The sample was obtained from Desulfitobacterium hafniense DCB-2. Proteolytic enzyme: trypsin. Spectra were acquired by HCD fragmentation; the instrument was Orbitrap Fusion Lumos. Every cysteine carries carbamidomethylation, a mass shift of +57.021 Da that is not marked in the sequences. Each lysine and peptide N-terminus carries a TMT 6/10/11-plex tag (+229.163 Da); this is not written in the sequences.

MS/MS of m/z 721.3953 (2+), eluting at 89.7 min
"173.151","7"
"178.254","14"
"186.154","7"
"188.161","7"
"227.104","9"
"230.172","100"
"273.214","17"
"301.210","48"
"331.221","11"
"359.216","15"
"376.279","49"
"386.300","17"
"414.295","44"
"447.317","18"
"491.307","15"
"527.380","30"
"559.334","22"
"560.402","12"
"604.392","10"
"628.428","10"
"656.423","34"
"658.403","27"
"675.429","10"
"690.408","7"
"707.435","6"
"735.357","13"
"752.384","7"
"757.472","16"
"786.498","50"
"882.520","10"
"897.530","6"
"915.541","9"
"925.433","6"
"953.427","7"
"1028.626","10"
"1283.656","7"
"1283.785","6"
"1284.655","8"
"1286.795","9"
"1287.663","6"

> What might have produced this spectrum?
{"EFNDW[Dioxidation]LK": "90%"}

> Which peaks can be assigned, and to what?
230.172	intact tag
331.221	a1
359.216	b1
376.279	y1
690.408	y3-NH3
707.435	y3
735.357	b4
925.433	a5
953.427	b5

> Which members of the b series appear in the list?
b1, b4 and b5.